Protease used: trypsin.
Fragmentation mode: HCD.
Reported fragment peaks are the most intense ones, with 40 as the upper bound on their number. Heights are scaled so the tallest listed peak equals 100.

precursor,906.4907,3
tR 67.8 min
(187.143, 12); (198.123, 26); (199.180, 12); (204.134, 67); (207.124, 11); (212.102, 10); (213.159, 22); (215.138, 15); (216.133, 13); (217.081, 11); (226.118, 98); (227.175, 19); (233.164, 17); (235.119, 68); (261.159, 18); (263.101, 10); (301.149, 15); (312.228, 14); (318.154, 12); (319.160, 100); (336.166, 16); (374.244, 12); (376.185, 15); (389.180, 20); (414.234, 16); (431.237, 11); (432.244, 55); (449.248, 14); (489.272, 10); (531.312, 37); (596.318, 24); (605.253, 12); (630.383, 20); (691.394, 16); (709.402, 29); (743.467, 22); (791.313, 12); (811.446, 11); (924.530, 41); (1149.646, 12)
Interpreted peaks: 204.134 y2 | 319.160 y3 | 432.244 y4 | 531.312 y5 | 630.383 y6 | 743.467 y7 | 216.133 b2 | 811.446 b7 | 924.530 b8 | 1149.646 b10 | 301.149 y3-18 | 414.234 y4-18 | 198.123 b2-18 | 187.143 internal-TL-28 | 199.180 internal-IL-28 | 207.124 internal-PH-28 | 213.159 internal-LV | 215.138 internal-TL | 217.081 internal-TD | 226.118 internal-PQ | 227.175 internal-IL | 233.164 internal-LF-28 | 235.119 internal-PH | 261.159 internal-LF | 263.101 internal-DF | 312.228 internal-LVV | 318.154 internal-PHT-18 | 336.166 internal-PHT | 374.244 internal-LFL | 376.185 internal-DFI | 389.180 internal-PQY | 449.248 internal-PHTL | 489.272 internal-DFIL | 596.318 internal-PHTLF | 605.253 internal-PQYTD | 709.402 internal-PHTLFL
Proposed sequence: SKPHTLFLPQYTDADFILVVLN[+0.9840]GK (confidence 90%)
Molecular formula: C128H197N29O36
Monoisotopic mass: 2716.4476 Da
Backbone bonds with an ion: 10 of 23
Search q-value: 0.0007
Observed mass: 2716.450 Da